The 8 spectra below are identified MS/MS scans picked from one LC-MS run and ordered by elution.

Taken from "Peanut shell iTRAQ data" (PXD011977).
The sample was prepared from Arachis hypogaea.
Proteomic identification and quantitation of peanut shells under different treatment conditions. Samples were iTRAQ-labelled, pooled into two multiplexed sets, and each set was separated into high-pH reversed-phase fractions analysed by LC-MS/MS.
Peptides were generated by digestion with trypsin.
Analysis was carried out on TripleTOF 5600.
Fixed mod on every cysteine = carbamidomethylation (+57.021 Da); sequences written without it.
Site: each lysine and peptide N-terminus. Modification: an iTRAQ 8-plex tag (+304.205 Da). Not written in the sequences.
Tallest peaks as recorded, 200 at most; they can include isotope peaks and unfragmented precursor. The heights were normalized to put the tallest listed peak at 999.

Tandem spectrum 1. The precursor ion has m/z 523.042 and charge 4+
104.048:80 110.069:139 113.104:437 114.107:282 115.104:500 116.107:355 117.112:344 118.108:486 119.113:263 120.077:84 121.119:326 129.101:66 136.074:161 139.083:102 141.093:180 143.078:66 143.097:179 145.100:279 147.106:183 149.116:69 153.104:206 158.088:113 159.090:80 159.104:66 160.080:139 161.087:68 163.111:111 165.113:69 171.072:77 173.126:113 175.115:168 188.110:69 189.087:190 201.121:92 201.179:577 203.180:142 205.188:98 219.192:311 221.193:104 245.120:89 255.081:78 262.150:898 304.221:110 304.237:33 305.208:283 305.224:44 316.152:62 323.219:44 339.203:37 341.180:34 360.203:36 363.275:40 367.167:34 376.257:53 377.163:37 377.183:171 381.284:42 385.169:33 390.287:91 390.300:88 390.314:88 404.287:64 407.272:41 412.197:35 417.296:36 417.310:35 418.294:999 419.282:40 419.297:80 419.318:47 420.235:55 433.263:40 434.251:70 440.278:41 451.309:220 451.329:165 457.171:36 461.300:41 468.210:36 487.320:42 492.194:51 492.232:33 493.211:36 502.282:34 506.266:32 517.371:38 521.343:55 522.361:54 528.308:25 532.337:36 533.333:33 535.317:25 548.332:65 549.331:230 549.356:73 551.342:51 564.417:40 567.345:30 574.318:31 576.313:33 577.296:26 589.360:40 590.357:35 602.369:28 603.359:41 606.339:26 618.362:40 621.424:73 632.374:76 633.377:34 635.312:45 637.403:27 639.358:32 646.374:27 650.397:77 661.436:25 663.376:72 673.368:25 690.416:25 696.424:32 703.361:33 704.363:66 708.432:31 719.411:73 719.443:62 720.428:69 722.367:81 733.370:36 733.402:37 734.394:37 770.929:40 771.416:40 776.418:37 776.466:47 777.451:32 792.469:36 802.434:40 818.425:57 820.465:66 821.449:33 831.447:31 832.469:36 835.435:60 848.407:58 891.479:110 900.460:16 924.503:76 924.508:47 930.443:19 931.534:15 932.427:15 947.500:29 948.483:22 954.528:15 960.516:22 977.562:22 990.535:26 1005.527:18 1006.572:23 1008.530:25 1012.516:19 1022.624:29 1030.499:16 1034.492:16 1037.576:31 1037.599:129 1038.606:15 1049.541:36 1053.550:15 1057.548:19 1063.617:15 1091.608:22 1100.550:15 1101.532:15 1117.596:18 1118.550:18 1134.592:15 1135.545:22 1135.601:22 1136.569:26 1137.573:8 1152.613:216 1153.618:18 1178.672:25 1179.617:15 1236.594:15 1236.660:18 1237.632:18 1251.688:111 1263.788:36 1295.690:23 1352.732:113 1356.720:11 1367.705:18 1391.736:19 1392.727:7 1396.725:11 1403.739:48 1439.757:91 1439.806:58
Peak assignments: 175.12 [y1 +R], 262.15 [y2 +S], 377.18 [y3 +D], 924.50 [y5 +KD], 1037.60 [y6 +I], 1152.61 [y7 +D], 1251.69 [y8 +V], 1352.73 [y9 +T], 1439.76 [y10 +S], 418.29 [b1 +I], 549.33 [b2 +M], 650.40 [b3 +T], 245.12 [y2-NH3], 1134.59 [y7-H2O], 1135.60 [y7-NH3], 632.37 [b3-H2O], 719.41 [b4-H2O], 820.47 [b5-H2O], 390.30 [a1], 521.34 [a2], 316.15 [internal TVD], 113.10 [tag reporter], 114.11 [tag reporter], 115.10 [tag reporter], 116.11 [tag reporter], 117.11 [tag reporter], 118.11 [tag reporter], 119.11 [tag reporter], 121.12 [tag reporter], 419.30 [b1 isotope], 633.38 [b3-H2O isotope], 1038.61 [y6 isotope], 1153.62 [y7 isotope]
Ranking:
1. IMTSTVDIKDDSR (very high, 99%)
Chemical formula: C74[13C]14H153N23[15N]2O30S
Explained intensity: 42%
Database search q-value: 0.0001

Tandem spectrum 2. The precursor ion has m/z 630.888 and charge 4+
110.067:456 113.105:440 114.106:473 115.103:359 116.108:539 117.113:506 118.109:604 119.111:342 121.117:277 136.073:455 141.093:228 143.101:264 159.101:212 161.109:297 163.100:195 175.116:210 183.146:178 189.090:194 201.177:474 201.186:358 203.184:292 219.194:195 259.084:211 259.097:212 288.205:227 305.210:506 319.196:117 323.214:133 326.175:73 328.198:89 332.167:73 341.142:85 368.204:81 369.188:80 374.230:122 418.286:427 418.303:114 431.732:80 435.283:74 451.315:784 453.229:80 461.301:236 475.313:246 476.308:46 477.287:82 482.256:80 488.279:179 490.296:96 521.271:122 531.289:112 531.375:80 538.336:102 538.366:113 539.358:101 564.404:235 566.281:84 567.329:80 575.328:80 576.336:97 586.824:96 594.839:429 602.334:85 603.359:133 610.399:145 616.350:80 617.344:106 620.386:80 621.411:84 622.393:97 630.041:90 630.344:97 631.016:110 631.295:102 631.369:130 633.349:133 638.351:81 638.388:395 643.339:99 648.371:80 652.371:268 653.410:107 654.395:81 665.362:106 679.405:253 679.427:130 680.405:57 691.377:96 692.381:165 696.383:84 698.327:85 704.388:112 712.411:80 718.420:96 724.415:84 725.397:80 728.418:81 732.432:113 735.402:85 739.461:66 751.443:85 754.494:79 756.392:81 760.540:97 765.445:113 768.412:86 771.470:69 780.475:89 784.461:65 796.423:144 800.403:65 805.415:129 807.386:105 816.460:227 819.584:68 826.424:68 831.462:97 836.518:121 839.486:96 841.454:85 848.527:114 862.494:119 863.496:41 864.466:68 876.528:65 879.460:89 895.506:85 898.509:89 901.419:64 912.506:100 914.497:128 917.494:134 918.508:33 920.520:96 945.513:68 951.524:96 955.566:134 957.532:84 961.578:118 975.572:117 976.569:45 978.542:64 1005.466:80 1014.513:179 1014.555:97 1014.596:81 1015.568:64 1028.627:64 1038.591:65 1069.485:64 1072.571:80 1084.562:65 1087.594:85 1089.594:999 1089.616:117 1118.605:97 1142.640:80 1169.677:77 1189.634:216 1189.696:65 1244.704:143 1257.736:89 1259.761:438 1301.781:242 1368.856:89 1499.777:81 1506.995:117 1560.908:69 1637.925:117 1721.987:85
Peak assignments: 451.32 [y1 +K], 622.39 [y4 +GGG], 679.41 [y5 +G], 816.46 [y6 +H], 917.49 [y7 +T], 1014.56 [y8 +P], 780.48 [y10^2 +IK], 418.30 [b1 +I], 475.31 [b2 +G], 638.39 [b3 +Y], 848.53 [b5 +PI], 1507.00 [b8 +LIK], 771.47 [y10-H2O^2], 1014.60 [y14-H2O^2], 136.07 [Imm-Y], 305.21 [tag ion], 113.11 [tag reporter], 114.11 [tag reporter], 115.10 [tag reporter], 116.11 [tag reporter], 117.11 [tag reporter], 118.11 [tag reporter], 119.11 [tag reporter], 121.12 [tag reporter], 680.41 [y5 isotope], 1015.57 [y8 isotope]
Ranking:
1. IGYPILIKPTHGGGGK (very high, 99%)
Chemical formula: C96[13C]21H194N29[15N]3O28
Explained intensity: 28%
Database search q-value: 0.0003
Protein: Methylcrotonoyl-CoA carboxylase subunit alpha (Ahy_A02g008765, A0A445EFE9)
Protein's organism: Arachis hypogaea

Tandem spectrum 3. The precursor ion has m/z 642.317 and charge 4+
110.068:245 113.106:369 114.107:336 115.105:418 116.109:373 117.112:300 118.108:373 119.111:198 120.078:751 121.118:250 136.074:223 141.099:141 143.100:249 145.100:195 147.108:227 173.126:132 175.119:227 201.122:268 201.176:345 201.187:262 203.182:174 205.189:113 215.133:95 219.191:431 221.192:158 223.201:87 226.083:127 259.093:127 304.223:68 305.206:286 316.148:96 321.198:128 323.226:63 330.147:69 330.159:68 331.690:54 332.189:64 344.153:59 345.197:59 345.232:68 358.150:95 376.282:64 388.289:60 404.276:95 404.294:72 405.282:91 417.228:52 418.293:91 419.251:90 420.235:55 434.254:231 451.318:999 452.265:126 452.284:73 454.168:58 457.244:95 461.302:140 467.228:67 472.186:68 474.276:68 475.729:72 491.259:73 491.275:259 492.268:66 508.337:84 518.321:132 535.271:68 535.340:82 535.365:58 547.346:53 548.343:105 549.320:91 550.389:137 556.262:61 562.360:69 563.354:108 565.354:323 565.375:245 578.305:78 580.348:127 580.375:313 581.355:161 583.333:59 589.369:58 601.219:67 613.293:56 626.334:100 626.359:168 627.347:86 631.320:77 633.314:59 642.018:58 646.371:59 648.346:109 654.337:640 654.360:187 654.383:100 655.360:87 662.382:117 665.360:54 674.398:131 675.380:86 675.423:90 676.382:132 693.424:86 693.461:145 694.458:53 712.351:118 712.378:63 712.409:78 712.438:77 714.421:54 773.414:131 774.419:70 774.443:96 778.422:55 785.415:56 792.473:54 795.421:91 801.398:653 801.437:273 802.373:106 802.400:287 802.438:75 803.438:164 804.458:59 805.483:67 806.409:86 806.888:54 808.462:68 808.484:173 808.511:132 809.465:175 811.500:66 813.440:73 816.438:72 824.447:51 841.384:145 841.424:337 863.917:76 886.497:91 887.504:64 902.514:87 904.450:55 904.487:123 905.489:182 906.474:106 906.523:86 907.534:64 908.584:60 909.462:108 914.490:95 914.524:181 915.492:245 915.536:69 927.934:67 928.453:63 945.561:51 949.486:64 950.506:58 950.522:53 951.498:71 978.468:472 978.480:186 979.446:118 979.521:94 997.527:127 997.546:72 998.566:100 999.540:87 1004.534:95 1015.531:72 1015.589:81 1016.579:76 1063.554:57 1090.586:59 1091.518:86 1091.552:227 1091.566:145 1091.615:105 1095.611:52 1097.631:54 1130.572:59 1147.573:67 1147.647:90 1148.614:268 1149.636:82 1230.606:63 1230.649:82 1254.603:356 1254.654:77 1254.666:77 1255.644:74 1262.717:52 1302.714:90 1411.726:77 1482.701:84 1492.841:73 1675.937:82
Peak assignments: 451.32 [y1 +K], 565.35 [y2 +N], 712.44 [y3 +F], 452.28 [b1 +F], 712.35 [b3 +ME], 978.47 [b5 +EH], 1091.55 [b6 +I], 1254.60 [b7 +Y], 1482.70 [b9 +PM], 927.93 [b12^2 +ENE], 547.35 [y2-H2O], 548.34 [y2-NH3], 824.45 [y4-NH3], 1063.55 [a6], 110.07 [Imm-H], 136.07 [Imm-Y], 113.11 [tag reporter], 114.11 [tag reporter], 115.11 [tag reporter], 116.11 [tag reporter], 117.11 [tag reporter], 118.11 [tag reporter], 119.11 [tag reporter], 121.12 [tag reporter]
Ranking:
1. FMEEHIYPMENEFNK (very high, 99%)
Chemical formula: C102[13C]14H172N26[15N]2O33S2
Explained intensity: 23%
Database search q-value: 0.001
Protein: Acyl-CoA dehydrogenase IBR3 (Ahy_Scaffold6g108257, A0A444WQ05)
Protein's organism: Arachis hypogaea
Looks chimeric with: EGYFITVDIEK, charge 3, m/z 641.35; its peaks: 491.28 [b2], 654.34 [b3], 907.53 [y5], 914.49 [b5], 1015.53 [b6]

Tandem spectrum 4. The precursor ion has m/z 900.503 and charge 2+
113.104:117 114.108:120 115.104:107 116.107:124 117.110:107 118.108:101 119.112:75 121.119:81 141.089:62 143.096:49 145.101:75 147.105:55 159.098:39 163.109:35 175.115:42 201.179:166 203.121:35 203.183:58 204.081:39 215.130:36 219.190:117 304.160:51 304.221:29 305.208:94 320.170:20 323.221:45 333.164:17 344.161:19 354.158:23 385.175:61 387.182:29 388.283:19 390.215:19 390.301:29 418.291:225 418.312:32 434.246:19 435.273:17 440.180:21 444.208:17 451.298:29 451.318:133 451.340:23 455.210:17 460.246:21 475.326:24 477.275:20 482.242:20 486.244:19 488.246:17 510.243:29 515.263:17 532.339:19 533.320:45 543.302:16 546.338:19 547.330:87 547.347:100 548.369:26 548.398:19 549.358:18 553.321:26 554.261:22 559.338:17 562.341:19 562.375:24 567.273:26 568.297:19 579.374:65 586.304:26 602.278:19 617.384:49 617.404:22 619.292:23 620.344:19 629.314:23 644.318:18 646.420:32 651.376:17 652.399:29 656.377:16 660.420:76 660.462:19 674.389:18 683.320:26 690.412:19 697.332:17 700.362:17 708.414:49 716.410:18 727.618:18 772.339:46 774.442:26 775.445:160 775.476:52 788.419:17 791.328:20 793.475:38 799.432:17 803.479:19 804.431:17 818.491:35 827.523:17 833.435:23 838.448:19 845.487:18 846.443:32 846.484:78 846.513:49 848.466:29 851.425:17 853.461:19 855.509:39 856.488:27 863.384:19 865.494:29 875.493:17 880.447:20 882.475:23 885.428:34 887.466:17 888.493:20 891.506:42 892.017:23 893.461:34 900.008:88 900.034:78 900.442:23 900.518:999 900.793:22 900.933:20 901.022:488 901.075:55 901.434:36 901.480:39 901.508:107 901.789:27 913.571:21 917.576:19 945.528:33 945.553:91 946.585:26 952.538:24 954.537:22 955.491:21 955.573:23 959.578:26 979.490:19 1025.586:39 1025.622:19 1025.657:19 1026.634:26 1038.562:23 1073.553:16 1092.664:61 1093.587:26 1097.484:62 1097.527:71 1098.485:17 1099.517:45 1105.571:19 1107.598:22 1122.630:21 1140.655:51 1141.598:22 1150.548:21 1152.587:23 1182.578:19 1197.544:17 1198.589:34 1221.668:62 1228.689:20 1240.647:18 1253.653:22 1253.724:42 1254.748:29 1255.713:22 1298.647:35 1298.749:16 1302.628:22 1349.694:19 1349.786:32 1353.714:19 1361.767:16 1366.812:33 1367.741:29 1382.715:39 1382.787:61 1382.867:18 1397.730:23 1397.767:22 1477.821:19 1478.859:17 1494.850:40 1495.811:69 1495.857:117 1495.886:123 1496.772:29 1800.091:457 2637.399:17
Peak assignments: 451.32 [y1 +K], 579.37 [y2 +Q], 708.41 [y3 +E], 954.54 [y5 +VF], 1025.59 [y6 +A], 1382.72 [y9 +ELD], 418.29 [b1 +L], 547.35 [b2 +E], 660.42 [b3 +L], 775.45 [b4 +D], 846.48 [b5 +A], 945.55 [b6 +V], 1221.67 [b8 +FE], 1349.69 [b9 +Q], 562.34 [y2-NH3], 690.41 [y3-H2O], 838.45 [y4-NH3], 390.30 [a1], 818.49 [a5], 891.51 [parent-H2O^2], 900.52 [parent^2], 113.10 [tag reporter], 114.11 [tag reporter], 115.10 [tag reporter], 116.11 [tag reporter], 117.11 [tag reporter], 118.11 [tag reporter], 119.11 [tag reporter], 121.12 [tag reporter], 901.02 [parent^2 isotope]
Ranking:
1. LELDAVFEQK (very high, 99%)
Chemical formula: C68[13C]14H134N18[15N]2O24
Explained intensity: 38%
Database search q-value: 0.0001

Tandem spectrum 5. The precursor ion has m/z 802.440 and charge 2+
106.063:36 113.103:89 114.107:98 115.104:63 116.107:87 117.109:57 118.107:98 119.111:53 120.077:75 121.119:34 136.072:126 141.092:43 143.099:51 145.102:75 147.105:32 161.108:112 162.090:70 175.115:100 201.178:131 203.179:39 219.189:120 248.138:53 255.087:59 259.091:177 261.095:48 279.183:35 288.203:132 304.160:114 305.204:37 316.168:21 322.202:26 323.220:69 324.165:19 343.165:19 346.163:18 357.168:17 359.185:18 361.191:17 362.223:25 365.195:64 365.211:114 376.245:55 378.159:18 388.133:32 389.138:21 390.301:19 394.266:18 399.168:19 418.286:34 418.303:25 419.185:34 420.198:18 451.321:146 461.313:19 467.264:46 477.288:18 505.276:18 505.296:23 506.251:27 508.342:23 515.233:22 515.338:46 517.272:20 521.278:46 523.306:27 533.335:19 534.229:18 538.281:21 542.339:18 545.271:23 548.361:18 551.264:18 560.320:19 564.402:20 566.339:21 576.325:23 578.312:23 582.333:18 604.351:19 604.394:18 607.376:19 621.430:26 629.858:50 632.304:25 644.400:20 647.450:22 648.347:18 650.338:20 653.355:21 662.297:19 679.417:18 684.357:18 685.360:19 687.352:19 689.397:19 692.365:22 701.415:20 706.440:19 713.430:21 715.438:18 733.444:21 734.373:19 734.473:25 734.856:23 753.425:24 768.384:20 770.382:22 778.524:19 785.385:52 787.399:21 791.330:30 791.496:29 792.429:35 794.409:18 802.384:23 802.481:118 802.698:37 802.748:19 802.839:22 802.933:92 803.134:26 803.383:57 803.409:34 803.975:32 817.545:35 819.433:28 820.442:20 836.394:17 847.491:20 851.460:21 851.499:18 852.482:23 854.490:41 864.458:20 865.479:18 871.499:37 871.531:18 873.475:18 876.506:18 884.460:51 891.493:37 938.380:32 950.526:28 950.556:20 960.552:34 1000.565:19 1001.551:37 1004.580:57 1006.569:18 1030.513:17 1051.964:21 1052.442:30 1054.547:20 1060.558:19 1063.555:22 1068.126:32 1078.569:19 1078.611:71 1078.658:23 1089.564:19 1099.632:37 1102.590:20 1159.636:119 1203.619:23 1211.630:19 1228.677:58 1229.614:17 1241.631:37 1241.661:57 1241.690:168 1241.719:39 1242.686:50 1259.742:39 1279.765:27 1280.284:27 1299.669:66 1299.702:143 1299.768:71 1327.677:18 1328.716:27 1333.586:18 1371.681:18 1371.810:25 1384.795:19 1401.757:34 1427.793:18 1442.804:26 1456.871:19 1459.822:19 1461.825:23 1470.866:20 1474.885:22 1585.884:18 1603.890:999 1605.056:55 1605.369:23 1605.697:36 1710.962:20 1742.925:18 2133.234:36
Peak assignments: 288.20 [y2 +LR], 515.34 [y4 +NL], 871.50 [y7 +NLE], 1000.57 [y8 +E], 1099.63 [y9 +V], 1228.68 [y10 +E], 376.25 [b1 +A], 505.30 [b2 +E], 960.55 [b6], 1089.56 [b7 +E], 1203.62 [b8 +N], 854.49 [y7-NH3], 1211.63 [y10-NH3], 1299.67 [b9-NH3], 113.10 [tag reporter], 114.11 [tag reporter], 115.10 [tag reporter], 116.11 [tag reporter], 117.11 [tag reporter], 118.11 [tag reporter], 119.11 [tag reporter], 121.12 [tag reporter]
Ranking:
1. AEVENLENLLR (high, 90%)
Chemical formula: C62[13C]7H118N19[15N]O23
Explained intensity: 14%
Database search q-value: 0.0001
Protein: Uncharacterized protein (Ahy_A06g028755, A0A445CRR2)
Protein's organism: Arachis hypogaea

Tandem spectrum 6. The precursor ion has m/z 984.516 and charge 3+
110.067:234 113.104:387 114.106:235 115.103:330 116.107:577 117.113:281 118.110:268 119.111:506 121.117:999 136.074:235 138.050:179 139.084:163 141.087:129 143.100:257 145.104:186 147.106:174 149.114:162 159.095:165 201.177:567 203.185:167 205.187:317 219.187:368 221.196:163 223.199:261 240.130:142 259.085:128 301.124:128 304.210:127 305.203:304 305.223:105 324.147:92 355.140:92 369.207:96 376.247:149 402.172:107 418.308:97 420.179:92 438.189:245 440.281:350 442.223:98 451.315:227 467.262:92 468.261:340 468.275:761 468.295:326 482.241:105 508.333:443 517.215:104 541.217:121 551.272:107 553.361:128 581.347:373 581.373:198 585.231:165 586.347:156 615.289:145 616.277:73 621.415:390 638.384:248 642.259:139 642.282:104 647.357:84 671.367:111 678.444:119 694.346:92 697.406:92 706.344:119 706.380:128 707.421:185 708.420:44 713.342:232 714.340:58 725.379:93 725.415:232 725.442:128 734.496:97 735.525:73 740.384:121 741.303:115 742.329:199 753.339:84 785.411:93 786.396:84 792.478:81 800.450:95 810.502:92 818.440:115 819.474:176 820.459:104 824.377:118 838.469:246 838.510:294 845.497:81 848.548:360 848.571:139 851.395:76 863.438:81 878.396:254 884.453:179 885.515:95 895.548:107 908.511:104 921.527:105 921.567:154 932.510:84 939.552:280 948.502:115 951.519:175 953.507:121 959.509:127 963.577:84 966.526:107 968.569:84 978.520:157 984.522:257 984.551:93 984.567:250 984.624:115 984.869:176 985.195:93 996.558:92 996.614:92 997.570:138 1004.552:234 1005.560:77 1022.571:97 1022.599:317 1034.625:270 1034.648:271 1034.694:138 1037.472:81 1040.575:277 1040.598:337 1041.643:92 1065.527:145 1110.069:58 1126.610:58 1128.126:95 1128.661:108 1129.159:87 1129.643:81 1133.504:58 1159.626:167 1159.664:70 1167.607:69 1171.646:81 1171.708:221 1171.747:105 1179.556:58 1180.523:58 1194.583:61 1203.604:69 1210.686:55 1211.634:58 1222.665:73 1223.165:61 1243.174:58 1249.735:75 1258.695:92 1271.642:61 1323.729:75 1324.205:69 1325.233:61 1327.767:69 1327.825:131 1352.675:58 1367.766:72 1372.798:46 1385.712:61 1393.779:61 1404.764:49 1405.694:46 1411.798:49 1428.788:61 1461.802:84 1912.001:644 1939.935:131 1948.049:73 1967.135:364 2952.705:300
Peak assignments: 451.32 [y1 +K], 508.33 [y2 +G], 621.42 [y3 +L], 734.50 [y4 +I], 848.55 [y5 +N], 1034.63 [y6 +W], 1171.71 [y7 +H], 586.35 [y7^2], 1327.77 [y9 +GV], 1912.00 [y14], 468.28 [b1 +Y], 638.38 [b3 +IG], 725.42 [b4 +S], 838.51 [b5 +L], 939.55 [b6 +T], 1040.60 [b7 +T], 921.53 [b6-H2O], 1022.57 [b7-H2O], 440.28 [a1], 553.36 [a2], 810.50 [a5], 978.52 [parent-H2O^3], 355.14 [internal PPC], 438.19 [internal HWN], 551.27 [internal HWNI], 585.23 [internal PPCTE], 136.07 [Imm-Y], 113.10 [tag reporter], 114.11 [tag reporter], 115.10 [tag reporter], 116.11 [tag reporter], 117.11 [tag reporter], 118.11 [tag reporter], 119.11 [tag reporter], 121.12 [tag reporter]
Ranking:
1. YIGSLTTPPCTEGVHWNILGK (very high, 99%)
Chemical formula: C120[13C]14H211N33[15N]2O37S
Explained intensity: 35%
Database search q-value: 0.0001
Protein: Alpha-carbonic anhydrase domain-containing protein (Ahy_A02g005624, A0A445E7P8)
Protein's organism: Arachis hypogaea

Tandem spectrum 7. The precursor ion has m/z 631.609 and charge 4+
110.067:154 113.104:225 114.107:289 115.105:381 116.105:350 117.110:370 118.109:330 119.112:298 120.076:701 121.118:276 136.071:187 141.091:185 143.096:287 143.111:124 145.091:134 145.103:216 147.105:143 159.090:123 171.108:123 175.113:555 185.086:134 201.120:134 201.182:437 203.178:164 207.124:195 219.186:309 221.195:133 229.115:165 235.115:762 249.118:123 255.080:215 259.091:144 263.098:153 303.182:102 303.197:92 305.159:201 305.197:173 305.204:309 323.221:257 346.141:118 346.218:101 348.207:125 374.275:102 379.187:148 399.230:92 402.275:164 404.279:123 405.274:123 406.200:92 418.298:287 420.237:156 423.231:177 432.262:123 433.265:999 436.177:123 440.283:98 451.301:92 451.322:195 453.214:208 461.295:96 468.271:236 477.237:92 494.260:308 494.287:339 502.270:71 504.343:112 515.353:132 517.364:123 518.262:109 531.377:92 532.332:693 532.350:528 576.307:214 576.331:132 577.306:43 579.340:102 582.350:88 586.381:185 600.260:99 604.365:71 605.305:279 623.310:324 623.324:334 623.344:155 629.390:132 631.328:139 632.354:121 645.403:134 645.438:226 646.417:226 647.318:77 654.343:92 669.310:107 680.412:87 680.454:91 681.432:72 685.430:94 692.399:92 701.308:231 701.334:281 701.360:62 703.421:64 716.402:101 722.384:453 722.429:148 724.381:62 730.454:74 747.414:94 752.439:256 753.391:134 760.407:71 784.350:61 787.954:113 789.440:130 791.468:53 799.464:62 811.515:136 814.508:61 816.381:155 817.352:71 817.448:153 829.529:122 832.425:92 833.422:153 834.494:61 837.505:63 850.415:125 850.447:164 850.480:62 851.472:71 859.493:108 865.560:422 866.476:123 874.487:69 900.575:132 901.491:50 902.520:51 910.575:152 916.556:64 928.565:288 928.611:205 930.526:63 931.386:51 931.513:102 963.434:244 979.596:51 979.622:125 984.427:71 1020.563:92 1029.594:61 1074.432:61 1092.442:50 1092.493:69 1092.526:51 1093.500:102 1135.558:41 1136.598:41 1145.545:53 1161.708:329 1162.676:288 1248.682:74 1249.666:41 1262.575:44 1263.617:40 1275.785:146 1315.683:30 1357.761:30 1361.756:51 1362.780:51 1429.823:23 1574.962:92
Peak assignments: 423.23 [y3 +TFR], 494.26 [y4 +A], 623.31 [y5 +E], 722.38 [y6 +V], 850.45 [y7 +Q], 1135.56 [y10 +DAV], 433.27 [b1 +Q], 532.33 [b2 +V], 928.57 [b6], 1162.68 [b8 +PH], 752.44 [b11^2 +LLD], 787.95 [b12^2 +A], 837.51 [b13^2 +V], 305.16 [y2-NH3], 406.20 [y3-NH3], 477.24 [y4-NH3], 605.31 [y5-H2O], 832.43 [y7-H2O], 405.27 [a1], 504.34 [a2], 900.58 [a6], 576.31 [internal PHLLD], 113.10 [tag reporter], 114.11 [tag reporter], 115.11 [tag reporter], 116.11 [tag reporter], 117.11 [tag reporter], 118.11 [tag reporter], 119.11 [tag reporter], 121.12 [tag reporter], 577.31 [internal PHLLD isotope]
Ranking:
1. QVLPSVPHLLDAVQVEATFR (very high, 99%)
Chemical formula: C108[13C]7H187N30[15N]O32
Explained intensity: 29%
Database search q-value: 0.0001

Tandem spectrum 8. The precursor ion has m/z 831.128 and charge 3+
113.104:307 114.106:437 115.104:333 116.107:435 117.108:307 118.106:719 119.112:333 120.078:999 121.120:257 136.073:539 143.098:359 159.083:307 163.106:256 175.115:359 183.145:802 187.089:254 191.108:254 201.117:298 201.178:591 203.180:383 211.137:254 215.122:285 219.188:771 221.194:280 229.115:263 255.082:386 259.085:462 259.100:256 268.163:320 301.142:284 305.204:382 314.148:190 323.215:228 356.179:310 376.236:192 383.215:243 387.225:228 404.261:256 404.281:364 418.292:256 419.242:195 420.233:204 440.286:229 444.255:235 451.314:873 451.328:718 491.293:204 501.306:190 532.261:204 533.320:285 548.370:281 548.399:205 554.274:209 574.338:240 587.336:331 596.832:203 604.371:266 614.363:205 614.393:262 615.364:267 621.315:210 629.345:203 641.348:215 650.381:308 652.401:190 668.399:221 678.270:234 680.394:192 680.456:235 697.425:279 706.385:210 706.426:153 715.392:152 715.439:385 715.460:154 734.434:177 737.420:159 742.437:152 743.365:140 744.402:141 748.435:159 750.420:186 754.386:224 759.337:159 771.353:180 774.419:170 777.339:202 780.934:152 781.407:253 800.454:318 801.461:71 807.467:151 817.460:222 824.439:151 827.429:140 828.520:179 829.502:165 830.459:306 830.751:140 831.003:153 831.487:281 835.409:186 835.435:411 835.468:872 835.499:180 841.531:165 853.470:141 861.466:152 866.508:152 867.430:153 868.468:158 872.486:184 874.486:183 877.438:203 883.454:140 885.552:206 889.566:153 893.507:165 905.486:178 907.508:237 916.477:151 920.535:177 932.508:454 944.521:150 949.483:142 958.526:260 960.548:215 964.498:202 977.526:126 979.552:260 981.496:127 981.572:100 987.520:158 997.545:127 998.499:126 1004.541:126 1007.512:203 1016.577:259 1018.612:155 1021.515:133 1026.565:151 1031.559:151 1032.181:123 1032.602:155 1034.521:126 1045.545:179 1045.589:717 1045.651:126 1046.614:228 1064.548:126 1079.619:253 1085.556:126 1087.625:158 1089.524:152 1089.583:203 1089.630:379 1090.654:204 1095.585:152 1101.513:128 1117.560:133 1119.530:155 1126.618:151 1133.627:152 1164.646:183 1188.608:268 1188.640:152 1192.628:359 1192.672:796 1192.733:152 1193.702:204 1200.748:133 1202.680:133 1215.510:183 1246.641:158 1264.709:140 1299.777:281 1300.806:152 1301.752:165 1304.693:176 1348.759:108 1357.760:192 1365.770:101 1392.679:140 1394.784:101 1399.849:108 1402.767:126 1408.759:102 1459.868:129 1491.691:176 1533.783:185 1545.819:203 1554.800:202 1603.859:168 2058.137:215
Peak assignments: 451.31 [y1 +K], 614.39 [y2 +Y], 715.44 [y3 +T], 828.52 [y4 +L], 885.55 [y5 +G], 1032.60 [y6 +F], 1089.63 [y7 +G], 1299.78 [y9 +PL], 650.38 [y9^2], 893.51 [y13^2], 404.28 [b1 +V], 835.44 [b5], 932.51 [b6 +P], 1045.59 [b7 +L], 1192.67 [b8 +F], 697.43 [y3-H2O], 136.07 [Imm-Y], 113.10 [tag reporter], 114.11 [tag reporter], 115.10 [tag reporter], 116.11 [tag reporter], 117.11 [tag reporter], 118.11 [tag reporter], 119.11 [tag reporter], 121.12 [tag reporter]
Ranking:
1. VSSQEPLFPLGFGLTYK (very high, 99%)
Chemical formula: C104[13C]14H183N25[15N]2O31
Explained intensity: 21%
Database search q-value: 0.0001